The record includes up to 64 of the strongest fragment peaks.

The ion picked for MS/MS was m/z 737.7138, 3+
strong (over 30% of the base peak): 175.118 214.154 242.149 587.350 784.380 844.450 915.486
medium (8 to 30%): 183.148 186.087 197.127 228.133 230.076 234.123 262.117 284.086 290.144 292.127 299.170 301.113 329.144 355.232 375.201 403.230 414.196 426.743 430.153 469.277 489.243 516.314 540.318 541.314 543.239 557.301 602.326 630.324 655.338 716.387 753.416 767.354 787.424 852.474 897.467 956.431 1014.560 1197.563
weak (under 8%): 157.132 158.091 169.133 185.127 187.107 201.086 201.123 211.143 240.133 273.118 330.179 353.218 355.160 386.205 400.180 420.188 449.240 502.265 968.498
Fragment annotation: int(LA-CO) at 157.132, y1-NH3 at 158.091, y1 at 175.118, int(LA) at 185.127, int(NA) at 186.087, int(AE) at 201.086, a2 at 214.154, int(IN) at 228.133, int(ND) at 230.076, b2 at 242.149, y2-NH3 at 273.118, y2 at 290.144, int(INA) at 299.170, int(NAD) at 301.113, int(NDV) at 329.144, b3 at 355.232, y3-NH3 at 386.205, int(ANDV) at 400.180, y3 at 403.230, int(INAD) at 414.196, int(NADE) at 430.153, y9-H2O++ at 449.240, b4 at 469.277, y4 at 516.314, b5 at 540.318, y5 at 587.350, b6 at 655.338, y6 at 716.387, b7-NH3 at 767.354, b7 at 784.380, y7 at 787.424, y8 at 844.450, b8 at 897.467, y9 at 915.486, b9 at 968.498, y10 at 1014.560, b11 at 1197.563
Candidate sequences:
#1 (+57.02)-ALINADELANDVAGAEALLDR [75%]
Observed mass: 2210.120 Da

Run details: Proteins were digested with trypsin. Method used for fragmentation: HCD.